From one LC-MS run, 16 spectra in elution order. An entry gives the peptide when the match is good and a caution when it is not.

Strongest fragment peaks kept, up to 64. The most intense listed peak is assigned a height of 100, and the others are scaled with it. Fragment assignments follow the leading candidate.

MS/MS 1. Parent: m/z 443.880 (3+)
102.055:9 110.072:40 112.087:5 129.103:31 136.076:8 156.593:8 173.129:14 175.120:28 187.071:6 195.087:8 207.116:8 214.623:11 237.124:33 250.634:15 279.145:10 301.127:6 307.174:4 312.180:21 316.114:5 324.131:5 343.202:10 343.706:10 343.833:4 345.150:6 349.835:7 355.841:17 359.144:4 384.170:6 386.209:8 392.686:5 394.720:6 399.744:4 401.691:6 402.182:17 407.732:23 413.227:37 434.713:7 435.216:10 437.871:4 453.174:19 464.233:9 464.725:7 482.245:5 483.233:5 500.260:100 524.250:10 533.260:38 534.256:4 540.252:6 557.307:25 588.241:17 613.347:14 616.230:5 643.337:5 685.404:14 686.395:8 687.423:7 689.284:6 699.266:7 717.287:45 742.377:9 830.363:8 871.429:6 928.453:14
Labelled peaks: nothing assigned
First choice: no reliable match
Precursor neutral mass: 1328.618 Da

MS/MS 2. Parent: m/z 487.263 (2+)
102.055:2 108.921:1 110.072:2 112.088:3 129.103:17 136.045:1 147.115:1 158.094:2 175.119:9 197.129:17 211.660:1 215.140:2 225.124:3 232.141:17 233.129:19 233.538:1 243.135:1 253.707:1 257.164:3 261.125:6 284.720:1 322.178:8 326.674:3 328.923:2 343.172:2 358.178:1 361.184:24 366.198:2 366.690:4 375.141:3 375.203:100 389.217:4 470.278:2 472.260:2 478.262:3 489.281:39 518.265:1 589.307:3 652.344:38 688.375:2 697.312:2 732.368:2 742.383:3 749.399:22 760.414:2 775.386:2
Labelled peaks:
175.119,y1
232.141,y2
361.184,y3
489.281,y4
652.344,y5
326.674,y5++
749.399,y6
375.203,y6++
225.124,b2
322.178,b3
742.383,b6
158.094,y1-NH3
343.172,y3-H2O
472.260,y4-NH3
732.368,y6-NH3
366.198,y6-H2O++
366.690,y6-NH3++
197.129,a2
478.262,prec-H2O++
233.129,internal-PY-CO
261.125,internal-PY
518.265,internal-PYKE
102.055,E immonium
112.088,R-NH3 immonium
First choice: [-18.0106]-ELPYKEGR
Match confidence: moderate
Precursor neutral mass: 972.511 Da

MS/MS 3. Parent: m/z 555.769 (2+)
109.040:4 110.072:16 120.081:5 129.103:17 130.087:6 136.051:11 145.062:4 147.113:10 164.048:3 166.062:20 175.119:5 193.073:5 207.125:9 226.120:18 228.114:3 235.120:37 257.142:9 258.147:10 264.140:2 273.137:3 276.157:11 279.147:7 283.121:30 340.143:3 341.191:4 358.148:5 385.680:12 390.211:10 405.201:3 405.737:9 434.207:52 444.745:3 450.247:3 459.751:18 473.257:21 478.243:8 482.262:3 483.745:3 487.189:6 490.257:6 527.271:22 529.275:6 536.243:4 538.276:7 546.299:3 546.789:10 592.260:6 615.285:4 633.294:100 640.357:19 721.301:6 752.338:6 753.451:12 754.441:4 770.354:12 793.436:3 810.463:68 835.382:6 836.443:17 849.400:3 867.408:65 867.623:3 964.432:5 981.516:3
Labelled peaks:
147.113,y1
276.157,y2
405.201,y3
536.243,y4
633.294,y5
770.354,y6
385.680,y6++
867.408,y7
434.207,y7++
483.745,y8++
145.062,b2
478.243,b5
835.382,b8
964.432,b9
129.103,y1-H2O
130.087,y1-NH3
258.147,y2-H2O
615.285,y5-H2O
752.338,y6-H2O
849.400,y7-H2O
226.120,b3-H2O
279.147,b6-H2O++
450.247,a5
207.125,internal-PH-CO
235.120,internal-PH
487.189,internal-PMEE
592.260,internal-PHPME
721.301,internal-PHPMEE
110.072,H immonium
First choice: GSVPHPMEEK
Match confidence: very high
Modifications: none | Monoisotopic mass: 1109.5175 Da | Intensity explained: 56% | Backbone bonds with an ion: 8 of 9 | Organism: Acididesulfobacillus acetoxydans | Precursor neutral mass: 1109.523 Da

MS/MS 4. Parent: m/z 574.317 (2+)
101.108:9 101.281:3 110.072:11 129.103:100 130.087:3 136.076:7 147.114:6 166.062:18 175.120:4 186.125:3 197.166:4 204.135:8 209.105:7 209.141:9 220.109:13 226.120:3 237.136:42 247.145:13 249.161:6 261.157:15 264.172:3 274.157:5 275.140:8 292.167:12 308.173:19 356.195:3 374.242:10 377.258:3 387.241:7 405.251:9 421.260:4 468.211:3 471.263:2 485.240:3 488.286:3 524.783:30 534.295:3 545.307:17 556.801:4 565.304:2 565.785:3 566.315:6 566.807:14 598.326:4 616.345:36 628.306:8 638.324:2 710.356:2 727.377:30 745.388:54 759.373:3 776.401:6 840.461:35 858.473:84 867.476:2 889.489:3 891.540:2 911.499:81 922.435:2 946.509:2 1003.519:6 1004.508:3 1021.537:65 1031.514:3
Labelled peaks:
175.120,y1
628.306,y6
727.377,y7
840.461,y8
911.499,y9
524.783,y10++
237.136,b2
308.173,b3
421.260,b4
356.195,y3-NH3
710.356,y7-NH3
209.141,a2
110.072,H immonium
First choice: VHALVN[-17.0265]GTPTR
Match confidence: low
Precursor neutral mass: 1146.619 Da

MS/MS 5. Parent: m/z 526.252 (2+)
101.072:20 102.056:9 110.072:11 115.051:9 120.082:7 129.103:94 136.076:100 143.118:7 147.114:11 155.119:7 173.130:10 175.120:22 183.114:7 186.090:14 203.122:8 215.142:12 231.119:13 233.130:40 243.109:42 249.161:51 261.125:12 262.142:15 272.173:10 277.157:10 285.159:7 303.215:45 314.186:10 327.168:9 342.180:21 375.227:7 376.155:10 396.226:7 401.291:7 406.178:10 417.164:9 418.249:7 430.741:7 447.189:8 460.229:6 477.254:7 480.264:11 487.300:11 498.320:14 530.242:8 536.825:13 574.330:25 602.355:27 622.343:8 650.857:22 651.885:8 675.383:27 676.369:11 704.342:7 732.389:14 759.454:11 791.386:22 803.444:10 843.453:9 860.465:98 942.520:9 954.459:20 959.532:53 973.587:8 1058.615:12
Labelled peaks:
262.142,y2
375.227,y3
791.386,y7
954.459,y8
261.125,b2
376.155,b3
447.189,b4
233.130,a2
417.164,internal-DATE
102.056,E immonium
136.076,Y immonium
First choice: PYDATELKD
Match confidence: moderate
Precursor neutral mass: 1050.489 Da

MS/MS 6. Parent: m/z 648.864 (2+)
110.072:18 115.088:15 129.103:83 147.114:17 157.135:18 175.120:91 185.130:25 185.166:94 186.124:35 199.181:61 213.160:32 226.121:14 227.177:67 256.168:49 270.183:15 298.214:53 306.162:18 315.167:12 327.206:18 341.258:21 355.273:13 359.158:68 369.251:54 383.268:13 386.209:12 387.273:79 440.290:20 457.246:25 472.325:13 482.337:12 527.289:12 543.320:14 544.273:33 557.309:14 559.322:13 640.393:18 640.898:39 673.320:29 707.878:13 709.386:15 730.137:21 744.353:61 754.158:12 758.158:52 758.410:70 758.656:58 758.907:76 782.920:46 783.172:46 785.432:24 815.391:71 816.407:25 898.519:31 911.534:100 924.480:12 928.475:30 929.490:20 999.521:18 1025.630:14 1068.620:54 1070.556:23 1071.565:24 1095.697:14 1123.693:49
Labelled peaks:
359.158,y3
544.273,y5
673.320,y6
744.353,y7
815.391,y8
928.475,y9
999.521,y10
1070.556,y11
227.177,b2
298.214,b3
369.251,b4
482.337,b5
199.181,a2
341.258,a4
256.168,internal-LAA
315.167,internal-EGK
327.206,internal-AALA
386.209,internal-AEGK
1071.565,y11 iso1
First choice: LLAALAAEGKPQD
Match confidence: very high
Modifications: none | Monoisotopic mass: 1295.7085 Da | Intensity explained: 32% | Backbone bonds with an ion: 8 of 12 | Organism: Acididesulfobacillus acetoxydans | Precursor neutral mass: 1295.713 Da

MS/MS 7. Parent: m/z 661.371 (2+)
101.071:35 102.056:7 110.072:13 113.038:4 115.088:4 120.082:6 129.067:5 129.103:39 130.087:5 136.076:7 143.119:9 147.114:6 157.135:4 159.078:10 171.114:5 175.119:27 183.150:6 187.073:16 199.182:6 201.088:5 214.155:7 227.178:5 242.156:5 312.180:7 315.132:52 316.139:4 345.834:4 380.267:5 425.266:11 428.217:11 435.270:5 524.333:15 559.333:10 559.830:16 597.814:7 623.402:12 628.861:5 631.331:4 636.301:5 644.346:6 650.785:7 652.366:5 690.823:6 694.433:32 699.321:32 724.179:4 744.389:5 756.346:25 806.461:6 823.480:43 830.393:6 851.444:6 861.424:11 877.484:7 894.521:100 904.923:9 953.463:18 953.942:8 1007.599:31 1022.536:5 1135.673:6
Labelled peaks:
175.119,y1
312.180,y2
425.266,y3
524.333,y4
623.402,y5
694.433,y6
823.480,y7
894.521,y8
1007.599,y9
1135.673,y10
187.073,b2
315.132,b3
428.217,b4
806.461,y7-NH3
877.484,y8-NH3
559.333,y10-H2O++
559.830,y10-NH3++
159.078,a2
652.366,prec-H2O++
143.119,internal-AV-CO
171.114,internal-AV
201.088,internal-AE
101.071,Q immonium
102.056,E immonium
110.072,H immonium
First choice: GEQIAEAVVLHR
Match confidence: very high
Modifications: none | Monoisotopic mass: 1320.7150 Da | Intensity explained: 62% | Backbone bonds with an ion: 10 of 11 | Organism: Acididesulfobacillus acetoxydans | Precursor neutral mass: 1320.727 Da

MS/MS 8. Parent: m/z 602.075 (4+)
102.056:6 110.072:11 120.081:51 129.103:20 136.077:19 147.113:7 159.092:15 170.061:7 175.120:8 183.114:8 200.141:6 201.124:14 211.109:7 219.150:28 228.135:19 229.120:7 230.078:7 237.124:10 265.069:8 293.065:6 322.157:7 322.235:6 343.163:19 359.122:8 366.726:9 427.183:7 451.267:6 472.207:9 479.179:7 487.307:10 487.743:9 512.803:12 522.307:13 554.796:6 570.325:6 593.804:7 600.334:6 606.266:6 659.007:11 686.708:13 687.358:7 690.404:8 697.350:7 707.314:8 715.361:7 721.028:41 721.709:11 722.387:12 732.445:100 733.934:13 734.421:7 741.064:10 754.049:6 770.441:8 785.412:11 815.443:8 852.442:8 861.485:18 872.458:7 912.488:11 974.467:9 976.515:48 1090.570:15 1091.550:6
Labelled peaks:
147.113,y1
872.458,y8
852.442,y16++
200.141,b2
600.334,b6
715.361,b21+++
129.103,y1-H2O
183.114,b2-NH3
102.056,E immonium
120.081,F immonium
First choice: KATGELTGGFSDIVRNPTDALNK via the M+1 peak
Match confidence: low
Precursor neutral mass: 2404.271 Da (M+1 peak)

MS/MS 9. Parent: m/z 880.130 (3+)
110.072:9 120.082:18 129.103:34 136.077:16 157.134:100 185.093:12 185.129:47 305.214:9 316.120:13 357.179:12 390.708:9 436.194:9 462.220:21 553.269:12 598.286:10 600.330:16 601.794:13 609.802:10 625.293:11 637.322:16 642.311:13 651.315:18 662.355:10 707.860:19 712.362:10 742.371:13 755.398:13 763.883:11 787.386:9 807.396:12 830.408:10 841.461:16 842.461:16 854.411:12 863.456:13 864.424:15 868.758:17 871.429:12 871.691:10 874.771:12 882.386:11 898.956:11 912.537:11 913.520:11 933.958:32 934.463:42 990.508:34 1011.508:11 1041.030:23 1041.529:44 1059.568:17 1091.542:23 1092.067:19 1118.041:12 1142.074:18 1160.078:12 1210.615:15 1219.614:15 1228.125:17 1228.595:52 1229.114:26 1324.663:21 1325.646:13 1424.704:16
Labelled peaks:
600.330,y6
841.461,y9
1059.568,y11
316.120,b3
598.286,b10++
898.956,b16++
934.463,b17++
1210.615,b23++
129.103,y1-H2O
864.424,b7-H2O
854.411,b15-H2O++
120.082,F immonium
136.077,Y immonium
842.461,y9 iso1
First choice: EGEFYKKSPEIAAQFAAGLPDVAAK via the M+1 peak
Match confidence: very low
Precursor neutral mass: 2637.368 Da (M+1 peak)

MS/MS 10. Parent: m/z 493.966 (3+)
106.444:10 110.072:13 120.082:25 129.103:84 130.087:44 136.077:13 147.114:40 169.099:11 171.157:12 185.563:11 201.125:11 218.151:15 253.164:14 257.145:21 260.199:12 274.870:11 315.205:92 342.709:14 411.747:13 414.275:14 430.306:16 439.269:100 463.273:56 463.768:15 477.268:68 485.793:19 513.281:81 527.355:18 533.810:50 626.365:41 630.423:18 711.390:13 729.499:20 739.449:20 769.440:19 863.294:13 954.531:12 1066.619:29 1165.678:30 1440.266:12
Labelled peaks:
147.114,y1
218.151,y2
315.205,y3
414.275,y4
527.355,y5
513.281,b4
257.145,b4++
626.365,b5
739.449,b6
411.747,b7++
477.268,b8++
1066.619,b9
533.810,b9++
1165.678,b10
129.103,y1-H2O
130.087,y1-NH3
201.125,y2-NH3
253.164,b2-NH3
169.099,internal-PA
First choice: LRQDILT[-18.0106]MLVPAK
Match confidence: high
Modifications: dehydration on T7 | Monoisotopic mass: 1478.8643 Da | Intensity explained: 61% | Backbone bonds with an ion: 9 of 12 | Organism: Acididesulfobacillus acetoxydans | Precursor neutral mass: 1478.876 Da

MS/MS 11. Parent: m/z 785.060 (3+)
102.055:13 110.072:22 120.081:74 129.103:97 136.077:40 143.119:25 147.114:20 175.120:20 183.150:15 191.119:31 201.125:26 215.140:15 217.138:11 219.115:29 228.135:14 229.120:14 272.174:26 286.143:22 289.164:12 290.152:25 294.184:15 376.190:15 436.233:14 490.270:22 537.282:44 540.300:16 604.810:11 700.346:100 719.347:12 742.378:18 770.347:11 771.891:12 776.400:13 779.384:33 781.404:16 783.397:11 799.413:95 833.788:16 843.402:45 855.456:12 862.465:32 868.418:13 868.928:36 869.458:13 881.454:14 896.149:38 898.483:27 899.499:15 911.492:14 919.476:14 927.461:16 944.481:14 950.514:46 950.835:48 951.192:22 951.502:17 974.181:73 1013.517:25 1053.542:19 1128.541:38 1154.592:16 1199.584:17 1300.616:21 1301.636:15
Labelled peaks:
175.120,y1
289.164,y2
436.233,y3
537.282,y4
700.346,y5
799.413,y6
898.483,y7
1013.517,y8
1128.541,y9
1199.584,y10
1300.616,y11
843.402,b8
1053.542,b10
1154.592,b11
781.404,y6-H2O
881.454,y7-NH3
604.810,b12-NH3++
719.347,b14-H2O++
143.119,a2
779.384,prec-NH3+++
215.140,internal-LT
120.081,F immonium
136.077,Y immonium
First choice: GIKFQN[-17.0265]GDPLTADDVVYTFNR
Match confidence: low
Competing matches: GIKFQ[-17.0265]NGDPLTADDVVYTFNR [very low]
The doubt is over which residue is modified.
Precursor neutral mass: 2352.158 Da

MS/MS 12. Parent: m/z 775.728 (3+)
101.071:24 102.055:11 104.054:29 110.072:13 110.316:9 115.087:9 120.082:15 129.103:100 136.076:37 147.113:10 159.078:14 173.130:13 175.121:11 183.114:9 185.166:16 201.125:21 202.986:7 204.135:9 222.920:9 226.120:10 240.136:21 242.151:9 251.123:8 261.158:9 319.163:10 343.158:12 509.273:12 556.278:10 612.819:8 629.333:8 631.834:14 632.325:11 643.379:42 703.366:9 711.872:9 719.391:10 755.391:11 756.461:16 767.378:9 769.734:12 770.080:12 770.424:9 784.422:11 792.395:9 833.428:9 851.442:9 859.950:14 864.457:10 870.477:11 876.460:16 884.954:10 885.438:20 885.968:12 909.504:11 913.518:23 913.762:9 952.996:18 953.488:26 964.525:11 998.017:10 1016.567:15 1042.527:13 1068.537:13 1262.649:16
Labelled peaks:
147.113,y1
509.273,y4
1262.649,y11
631.834,y11++
859.950,y15++
952.996,y17++
851.442,b16++
129.103,y1-H2O
201.125,y2-NH3
115.087,a2
769.734,prec-H2O+++
101.071,Q immonium
104.054,M immonium
120.082,F immonium
136.076,Y immonium
First choice: AAMFSVDIN[+0.9840]LPQIKDGDYQAK
Match confidence: moderate
Precursor neutral mass: 2324.162 Da

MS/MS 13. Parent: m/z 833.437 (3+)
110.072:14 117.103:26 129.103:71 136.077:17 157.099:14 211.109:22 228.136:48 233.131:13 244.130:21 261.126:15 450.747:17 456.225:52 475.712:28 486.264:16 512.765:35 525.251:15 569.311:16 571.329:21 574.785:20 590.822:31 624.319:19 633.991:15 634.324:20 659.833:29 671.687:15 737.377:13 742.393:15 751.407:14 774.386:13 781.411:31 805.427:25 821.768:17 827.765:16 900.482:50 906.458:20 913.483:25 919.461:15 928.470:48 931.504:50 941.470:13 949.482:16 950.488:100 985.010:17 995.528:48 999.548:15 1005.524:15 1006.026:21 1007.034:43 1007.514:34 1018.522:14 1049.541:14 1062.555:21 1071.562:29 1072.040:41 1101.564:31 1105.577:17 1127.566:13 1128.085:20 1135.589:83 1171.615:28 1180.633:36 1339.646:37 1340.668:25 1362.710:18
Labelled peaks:
571.329,y5
913.483,y9
1180.633,y12
590.822,y12++
950.488,y19++
1007.034,y20++
1071.562,y21++
1128.085,y22++
1171.615,y23++
781.411,y23+++
157.099,b2
244.130,b3
486.264,b5
941.470,y19-H2O++
1062.555,y21-H2O++
129.103,a2
827.765,prec-NH3+++
228.136,internal-GLG
First choice: GVSLELPTDVVVAPGLGEGVTPTPR and a calcium ion in place of two protons (+37.947 Da), position not fixed by the fragments
Match confidence: low
Precursor neutral mass: 2497.289 Da

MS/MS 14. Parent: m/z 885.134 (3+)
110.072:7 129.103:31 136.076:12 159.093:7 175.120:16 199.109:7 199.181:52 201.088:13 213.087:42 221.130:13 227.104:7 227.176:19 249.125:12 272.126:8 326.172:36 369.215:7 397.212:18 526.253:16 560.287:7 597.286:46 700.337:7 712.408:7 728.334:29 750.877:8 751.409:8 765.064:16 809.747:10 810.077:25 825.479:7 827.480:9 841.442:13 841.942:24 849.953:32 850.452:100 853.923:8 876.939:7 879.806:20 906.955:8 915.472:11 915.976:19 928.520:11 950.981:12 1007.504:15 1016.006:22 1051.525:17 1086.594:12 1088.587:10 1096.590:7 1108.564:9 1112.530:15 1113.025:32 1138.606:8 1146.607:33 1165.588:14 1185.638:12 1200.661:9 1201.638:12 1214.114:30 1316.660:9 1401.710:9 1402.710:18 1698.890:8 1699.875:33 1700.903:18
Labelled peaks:
175.120,y1
827.480,y6
928.520,y7
1086.594,y9
1201.638,y10
1402.710,y12
1699.875,y15
850.452,y15++
915.976,y16++
1016.006,y18++
1051.525,y19++
1165.588,y21++
1214.114,y22++
809.747,y22+++
227.176,b2
841.442,y15-H2O++
841.942,y15-NH3++
906.955,y16-H2O++
1007.504,y18-NH3++
199.181,a2
272.126,internal-AEA
326.172,internal-IPD
397.212,internal-PDLA
526.253,internal-PDLAE
136.076,Y immonium
810.077,y22+++ iso1
First choice: IIPDLAEAMPTVSNN[+0.9840]GTTYTFKLR
Match confidence: high
Modifications: deamidation on N15 | Monoisotopic mass: 2652.3469 Da | Intensity explained: 51% | Backbone bonds with an ion: 12 of 23 | Organism: Acididesulfobacillus acetoxydans | Precursor neutral mass: 2652.380 Da

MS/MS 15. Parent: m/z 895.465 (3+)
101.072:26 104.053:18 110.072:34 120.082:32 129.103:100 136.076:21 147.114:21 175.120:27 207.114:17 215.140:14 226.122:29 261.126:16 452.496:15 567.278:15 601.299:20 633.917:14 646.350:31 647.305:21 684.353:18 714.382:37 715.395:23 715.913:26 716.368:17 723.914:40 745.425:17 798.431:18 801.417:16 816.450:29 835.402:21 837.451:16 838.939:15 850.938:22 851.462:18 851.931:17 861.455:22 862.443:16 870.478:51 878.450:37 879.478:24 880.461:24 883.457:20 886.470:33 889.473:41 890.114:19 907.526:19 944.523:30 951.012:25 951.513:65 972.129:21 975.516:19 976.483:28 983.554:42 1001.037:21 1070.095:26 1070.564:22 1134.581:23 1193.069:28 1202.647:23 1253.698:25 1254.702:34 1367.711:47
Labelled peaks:
147.114,y1
646.350,y6
745.425,y7
816.450,y8
944.523,y9
1367.711,y12
684.353,y12++
975.516,y18++
835.402,b8
129.103,y1-H2O
798.431,y8-H2O
889.473,prec-NH3+++
101.072,Q immonium
104.053,M immonium
136.076,Y immonium
First choice: ESLTATMTPLGTLPYYQAVAQTAQK via the M+1 peak
Match confidence: high
Modifications: none | Monoisotopic mass: 2682.3575 Da | Intensity explained: 28% | Backbone bonds with an ion: 8 of 24 | Organism: Acididesulfobacillus acetoxydans | Precursor neutral mass: 2683.373 Da (M+1 peak)

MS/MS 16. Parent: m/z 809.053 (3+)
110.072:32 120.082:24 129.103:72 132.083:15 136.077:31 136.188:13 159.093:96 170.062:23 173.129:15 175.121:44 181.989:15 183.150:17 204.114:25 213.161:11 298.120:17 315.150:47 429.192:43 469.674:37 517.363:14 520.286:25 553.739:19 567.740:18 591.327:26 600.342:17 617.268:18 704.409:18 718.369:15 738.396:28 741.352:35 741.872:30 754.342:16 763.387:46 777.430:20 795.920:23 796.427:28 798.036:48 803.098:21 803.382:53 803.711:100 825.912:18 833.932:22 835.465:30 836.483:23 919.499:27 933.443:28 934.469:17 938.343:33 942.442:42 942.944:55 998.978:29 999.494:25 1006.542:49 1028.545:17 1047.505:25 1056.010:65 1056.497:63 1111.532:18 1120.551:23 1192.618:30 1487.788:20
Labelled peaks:
175.121,y1
520.286,y4
591.327,y5
704.409,y6
919.499,y8
1006.542,y9
1192.618,y10
1487.788,y13
942.442,y17++
998.978,y18++
1056.010,y19++
315.150,b2
429.192,b3
938.343,b8
933.443,y17-H2O++
1047.505,y19-NH3++
1111.532,y20-NH3++
298.120,b2-NH3
803.382,prec-NH3+++
120.082,F immonium
159.093,W immonium
803.711,prec-NH3+++ iso1
942.944,y17++ iso1
First choice: WQNIGADDPVVWSSQIAPFTR with a calcium ion in place of two protons (+37.947 Da); the site is not settled
Match confidence: high
Organism: Acididesulfobacillus acetoxydans | Precursor neutral mass: 2424.137 Da

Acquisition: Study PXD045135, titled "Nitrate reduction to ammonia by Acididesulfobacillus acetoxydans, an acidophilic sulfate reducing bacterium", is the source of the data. Species sampled: Acididesulfobacillus acetoxydans. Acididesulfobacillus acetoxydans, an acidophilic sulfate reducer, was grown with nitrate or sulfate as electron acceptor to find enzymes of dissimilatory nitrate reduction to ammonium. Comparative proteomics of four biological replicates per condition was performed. The sample: strain: DSM 29876; material: cells; medium: anoxic basal medium with glycerol and yeast extract; time: mid-exponential phase; treatment: nitrate as electron acceptor (20 mM nitrate). Protein cleavage by trypsin. Fragmentation was carried out by HCD, with Orbitrap Exploris 480 as the instrument.